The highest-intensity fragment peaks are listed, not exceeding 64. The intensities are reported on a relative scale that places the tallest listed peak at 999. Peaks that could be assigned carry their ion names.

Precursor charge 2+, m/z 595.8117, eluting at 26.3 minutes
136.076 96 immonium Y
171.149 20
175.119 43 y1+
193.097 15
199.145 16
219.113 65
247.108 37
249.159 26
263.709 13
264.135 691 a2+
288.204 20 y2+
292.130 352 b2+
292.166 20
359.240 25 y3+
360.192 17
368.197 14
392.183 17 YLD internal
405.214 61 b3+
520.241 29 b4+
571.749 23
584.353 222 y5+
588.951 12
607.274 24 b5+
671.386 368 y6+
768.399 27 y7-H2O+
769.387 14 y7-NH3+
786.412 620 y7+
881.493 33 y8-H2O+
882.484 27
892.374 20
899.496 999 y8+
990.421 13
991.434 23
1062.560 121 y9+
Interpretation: [Carbamidomethyl]-AYLDSPQAIR, probability 0.80
Measured neutral mass: 1189.609 Da

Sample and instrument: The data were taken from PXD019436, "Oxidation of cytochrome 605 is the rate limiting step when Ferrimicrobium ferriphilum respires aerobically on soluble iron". The sample analysed here came from Ferrimicrobium acidiphilum DSM 19497. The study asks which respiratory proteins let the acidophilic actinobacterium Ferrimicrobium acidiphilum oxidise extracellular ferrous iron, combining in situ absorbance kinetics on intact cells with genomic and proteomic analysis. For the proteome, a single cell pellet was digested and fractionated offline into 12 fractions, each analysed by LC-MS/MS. The sample: strain: DSM 19497; material: cells. Protein digestion was performed with trypsin. Instrument: Orbitrap Fusion, HCD.